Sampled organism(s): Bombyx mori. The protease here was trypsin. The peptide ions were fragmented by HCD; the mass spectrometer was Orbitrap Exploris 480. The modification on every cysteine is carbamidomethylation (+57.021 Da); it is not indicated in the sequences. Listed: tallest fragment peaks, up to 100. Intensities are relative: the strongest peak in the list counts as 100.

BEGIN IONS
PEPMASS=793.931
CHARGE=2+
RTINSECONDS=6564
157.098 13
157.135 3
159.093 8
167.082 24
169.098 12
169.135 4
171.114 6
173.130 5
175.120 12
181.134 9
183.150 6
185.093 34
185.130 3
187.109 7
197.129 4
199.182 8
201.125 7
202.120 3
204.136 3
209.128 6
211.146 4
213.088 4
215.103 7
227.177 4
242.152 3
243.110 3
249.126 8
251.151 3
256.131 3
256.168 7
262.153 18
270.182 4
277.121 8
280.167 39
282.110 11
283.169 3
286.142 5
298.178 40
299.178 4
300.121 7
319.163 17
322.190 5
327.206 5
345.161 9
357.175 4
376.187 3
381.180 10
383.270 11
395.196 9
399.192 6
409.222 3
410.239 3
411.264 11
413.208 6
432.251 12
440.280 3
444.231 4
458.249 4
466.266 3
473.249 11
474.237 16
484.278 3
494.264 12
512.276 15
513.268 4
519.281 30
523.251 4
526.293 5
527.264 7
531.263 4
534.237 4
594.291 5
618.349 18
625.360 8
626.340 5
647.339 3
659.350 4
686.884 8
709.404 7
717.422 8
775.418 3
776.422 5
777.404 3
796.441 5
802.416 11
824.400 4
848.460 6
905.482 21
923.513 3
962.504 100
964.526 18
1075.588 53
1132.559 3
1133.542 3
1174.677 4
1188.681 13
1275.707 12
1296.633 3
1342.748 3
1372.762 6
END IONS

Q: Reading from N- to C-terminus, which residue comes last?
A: It is lysine (K).

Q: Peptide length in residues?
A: 16 amino acid residues.

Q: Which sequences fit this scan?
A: {"VDPSLIGGMVVSIGDK": "firm"}

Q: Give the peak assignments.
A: 187.109 = a2, 215.103 = b2, 280.167 = internal PSL-H2O, 282.110 = internal DPS-H2O, 286.142 = internal IGD, 298.178 = internal PSL, 300.121 = internal DPS, 319.163 = y3, 345.161 = internal GGMV, 381.180 = b4-H2O, 399.192 = b4, 411.264 = internal PSLI, 413.208 = internal DPSL, 432.251 = y4, 484.278 = a5, 494.264 = b5-H2O, 512.276 = b5, 519.281 = y5, 618.349 = y6, 625.360 = b6, 686.884 = y14(2+), 717.422 = y7, 848.460 = y8, 905.482 = y9, 962.504 = y10, 1075.588 = y11, 1188.681 = y12, 1275.707 = y13, 1372.762 = y14

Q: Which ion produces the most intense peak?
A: The signal at m/z 962.504 corresponds to y10, namely the last 10 residues (GGMVVSIGDK), charge 1+.

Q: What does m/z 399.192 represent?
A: What appears at m/z 399.192 is b4, namely the first 4 residues (VDPS), charge 1+.